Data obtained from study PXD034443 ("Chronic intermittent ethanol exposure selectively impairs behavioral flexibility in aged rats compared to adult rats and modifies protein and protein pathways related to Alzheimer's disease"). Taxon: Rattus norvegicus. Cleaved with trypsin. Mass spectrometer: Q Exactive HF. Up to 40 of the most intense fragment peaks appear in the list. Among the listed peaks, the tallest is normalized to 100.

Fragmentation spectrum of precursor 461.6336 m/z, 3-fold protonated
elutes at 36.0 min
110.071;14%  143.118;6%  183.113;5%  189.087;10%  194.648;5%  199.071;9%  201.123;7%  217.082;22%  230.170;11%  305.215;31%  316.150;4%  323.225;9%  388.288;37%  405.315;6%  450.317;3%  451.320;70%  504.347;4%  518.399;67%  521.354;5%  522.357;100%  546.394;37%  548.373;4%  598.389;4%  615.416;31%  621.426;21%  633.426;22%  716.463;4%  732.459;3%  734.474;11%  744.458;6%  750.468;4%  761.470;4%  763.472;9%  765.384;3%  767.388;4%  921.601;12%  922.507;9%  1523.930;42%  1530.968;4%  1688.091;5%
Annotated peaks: 451.320 (y1 +K(+304.21)), 522.357 (y2 +A), 621.426 (y3 +V), 750.468 (y4 +E), 546.394 (b2 +K(+304.21)L), 633.426 (b3 +S), 504.347 (y2-H2O), 732.459 (y4-H2O), 615.416 (b3-H2O), 744.458 (b4-H2O), 405.315 (a1), 518.399 (a2), 183.113 (int. LS-H2O), 189.087 (int. SE-CO), 199.071 (int. SE-H2O), 201.123 (int. LS), 217.082 (int. SE), 316.150 (int. SEV), 305.215 (tag ion)
Hits: {"K(+304.21)LSEVAK(+304.21)": 0.80, "(+304.21)-KLSEVAK(+304.21)": 0.05}
Localization is not certain.
Organism: Rattus norvegicus | Observed mass: 1381.879 Da